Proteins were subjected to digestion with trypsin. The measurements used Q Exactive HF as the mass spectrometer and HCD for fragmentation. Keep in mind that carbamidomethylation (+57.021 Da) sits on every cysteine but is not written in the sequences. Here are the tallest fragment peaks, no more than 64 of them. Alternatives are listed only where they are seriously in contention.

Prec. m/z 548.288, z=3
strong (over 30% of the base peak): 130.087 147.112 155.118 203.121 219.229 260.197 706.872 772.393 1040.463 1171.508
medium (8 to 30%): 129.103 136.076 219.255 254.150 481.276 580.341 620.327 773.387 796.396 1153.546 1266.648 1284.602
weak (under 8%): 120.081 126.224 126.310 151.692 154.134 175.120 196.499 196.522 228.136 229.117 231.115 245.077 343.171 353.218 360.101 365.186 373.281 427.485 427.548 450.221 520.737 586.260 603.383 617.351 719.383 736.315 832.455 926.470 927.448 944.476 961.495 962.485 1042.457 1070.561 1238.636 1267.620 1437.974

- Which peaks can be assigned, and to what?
  129.10: y1-H2O, 130.09: y1-NH3, 147.11: y1, 203.12: a2, 231.12: b2, 260.20: y2, 343.17: internal GER, 360.10: internal DED, 373.28: y3, 617.35: y5, 706.87: y12++, 772.39: y13++, 1070.56: y9

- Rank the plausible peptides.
  VMGERPIQDEDILK (99%)

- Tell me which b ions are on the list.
  b2.

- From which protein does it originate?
  Fat-body protein 1 (Fbp1, Q04691), residues 533 to 546.